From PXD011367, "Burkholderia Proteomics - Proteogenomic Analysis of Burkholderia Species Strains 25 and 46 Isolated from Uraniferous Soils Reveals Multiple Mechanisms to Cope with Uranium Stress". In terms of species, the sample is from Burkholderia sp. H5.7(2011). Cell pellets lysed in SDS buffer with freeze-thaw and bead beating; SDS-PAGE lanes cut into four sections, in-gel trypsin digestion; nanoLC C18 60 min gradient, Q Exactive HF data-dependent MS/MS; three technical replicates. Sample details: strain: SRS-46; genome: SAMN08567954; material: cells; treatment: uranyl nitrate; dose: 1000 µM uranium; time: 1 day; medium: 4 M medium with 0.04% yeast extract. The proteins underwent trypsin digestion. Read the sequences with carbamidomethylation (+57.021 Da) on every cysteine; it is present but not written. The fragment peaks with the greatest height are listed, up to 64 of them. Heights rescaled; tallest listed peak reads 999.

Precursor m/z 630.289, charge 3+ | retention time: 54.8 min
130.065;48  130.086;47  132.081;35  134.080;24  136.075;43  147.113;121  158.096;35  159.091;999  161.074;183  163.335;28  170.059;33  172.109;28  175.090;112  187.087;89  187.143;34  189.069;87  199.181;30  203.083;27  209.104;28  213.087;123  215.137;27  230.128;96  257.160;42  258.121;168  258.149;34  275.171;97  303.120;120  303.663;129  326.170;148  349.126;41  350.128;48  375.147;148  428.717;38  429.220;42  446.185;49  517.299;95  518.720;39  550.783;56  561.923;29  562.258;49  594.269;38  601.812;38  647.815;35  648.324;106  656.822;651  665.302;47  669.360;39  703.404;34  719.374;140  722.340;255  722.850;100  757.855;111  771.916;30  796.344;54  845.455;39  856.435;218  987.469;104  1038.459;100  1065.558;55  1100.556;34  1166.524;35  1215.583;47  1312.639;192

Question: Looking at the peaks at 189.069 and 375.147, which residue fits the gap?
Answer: Observed 186.078, residue mass 186.079, matched to tryptophan (W).

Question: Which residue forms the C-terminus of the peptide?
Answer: K, lysine.

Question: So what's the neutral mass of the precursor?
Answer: M = (m/z − 1.00728) × 3 = 1887.845 Da.

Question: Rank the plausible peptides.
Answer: GMWAMPDLMHAMLEQK, probability 0.99

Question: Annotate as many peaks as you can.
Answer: 130.09 y(1)-17, 147.11 y(1), 159.09 immonium W, 161.07 a(2), 175.09 int(AM-28), 189.07 b(2), 203.08 int(AM), 209.10 int(HA), 213.09 int(PD), 230.13 int(WA-28), 257.16 y(2)-18, 258.12 int(WA), 258.15 y(2)-17, 275.17 y(2), 326.17 int(PDL), 375.15 b(3), 428.72 y(7)^2+, 446.19 b(4), 517.30 y(4), 550.78 y(9)^2+, 594.27 int(PDLMH), 647.82 y(11)-18^2+, 656.82 y(11)^2+, 665.30 int(PDLMHA), 719.37 y(6), 722.34 y(12)^2+, 757.86 y(13)^2+, 856.44 y(7), 987.47 y(8), 1100.56 y(9), 1215.58 y(10), 1312.64 y(11)

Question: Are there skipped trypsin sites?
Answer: It has none.